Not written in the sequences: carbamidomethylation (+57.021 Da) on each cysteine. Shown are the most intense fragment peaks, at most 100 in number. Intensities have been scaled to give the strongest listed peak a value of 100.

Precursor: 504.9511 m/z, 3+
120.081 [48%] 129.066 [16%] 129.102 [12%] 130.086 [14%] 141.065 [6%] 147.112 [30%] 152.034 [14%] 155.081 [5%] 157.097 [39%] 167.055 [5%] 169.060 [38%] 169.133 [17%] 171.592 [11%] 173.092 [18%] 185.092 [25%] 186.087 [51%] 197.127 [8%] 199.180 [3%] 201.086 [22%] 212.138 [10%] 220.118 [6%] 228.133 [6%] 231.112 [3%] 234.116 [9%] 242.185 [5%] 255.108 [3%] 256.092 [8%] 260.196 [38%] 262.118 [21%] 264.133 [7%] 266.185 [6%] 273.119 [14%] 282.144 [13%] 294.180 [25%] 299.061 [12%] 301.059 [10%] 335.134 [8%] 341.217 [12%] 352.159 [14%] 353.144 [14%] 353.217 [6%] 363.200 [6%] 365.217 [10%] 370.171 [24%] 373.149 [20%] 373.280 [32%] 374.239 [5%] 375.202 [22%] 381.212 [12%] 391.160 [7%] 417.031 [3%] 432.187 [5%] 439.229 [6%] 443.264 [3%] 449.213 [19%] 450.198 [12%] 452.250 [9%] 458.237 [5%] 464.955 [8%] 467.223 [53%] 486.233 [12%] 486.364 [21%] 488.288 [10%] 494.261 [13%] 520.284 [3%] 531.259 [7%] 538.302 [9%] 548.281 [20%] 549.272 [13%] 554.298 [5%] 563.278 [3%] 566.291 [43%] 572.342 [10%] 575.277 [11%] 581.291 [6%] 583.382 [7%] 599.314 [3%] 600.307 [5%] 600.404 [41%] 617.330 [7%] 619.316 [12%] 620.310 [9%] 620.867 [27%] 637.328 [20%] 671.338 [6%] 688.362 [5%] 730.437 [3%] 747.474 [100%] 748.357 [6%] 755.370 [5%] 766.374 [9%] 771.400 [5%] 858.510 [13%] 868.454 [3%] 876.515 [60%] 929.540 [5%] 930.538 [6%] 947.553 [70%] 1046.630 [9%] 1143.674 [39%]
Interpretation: GQSPPVAEFNLLLK
Match confidence: very likely, 95%
Modified residues: none
Molecular formula: C70H113N17O20
Monoisotopic mass: 1511.8348 Da
Matched intensity: 81%
Protein: FERM domain-containing protein 3 (FRMD3, A2A2Y4)
Residues: 200-213
Organism: Homo sapiens
Observed mass: 1511.831 Da
Identified fragments: [(120.081, "imm F"), (129.102, "y1-H2O"), (130.086, "y1-NH3"), (147.112, "y1"), (157.097, "int. SP-CO"), (169.060, "b2-NH3"), (169.133, "int. PV-CO"), (173.092, "int. AE-CO"), (185.092, "int. SP"), (186.087, "b2"), (197.127, "int. PV"), (201.086, "int. AE"), (228.133, "int. NL"), (242.185, "y2-H2O"), (255.108, "b3-H2O"), (256.092, "b3-NH3"), (260.196, "y2"), (262.118, "int. FN"), (264.133, "int. SPP-H2O"), (273.119, "b3"), (282.144, "int. SPP"), (294.180, "int. PPV"), (341.217, "int. NLL"), (352.159, "b4-H2O"), (353.144, "b4-NH3"), (365.217, "int. PPVA"), (370.171, "b4"), (373.149, "int. EFN-H2O"), (373.280, "y3"), (374.239, "y6 2+"), (375.202, "int. FNL"), (381.212, "int. SPPV"), (391.160, "int. EFN"), (439.229, "a5"), (449.213, "b5-H2O"), (450.198, "b5-NH3"), (467.223, "b5"), (486.364, "y4"), (488.288, "int. FNLL"), (494.261, "int. PPVAE"), (548.281, "b6-H2O"), (566.291, "b6"), (572.342, "y10 2+"), (583.382, "y5-NH3"), (600.404, "y5"), (619.316, "b7-H2O"), (620.867, "y11 2+"), (637.328, "b7"), (747.474, "y6"), (748.357, "b8-H2O"), (766.374, "b8"), (858.510, "y7-H2O"), (876.515, "y7"), (929.540, "y8-H2O"), (930.538, "y8-H2O M+1"), (947.553, "y8"), (1046.630, "y9"), (1143.674, "y10")]

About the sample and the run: This sample is of Homo sapiens origin. The peptides result from digestion with trypsin. These are HCD spectra.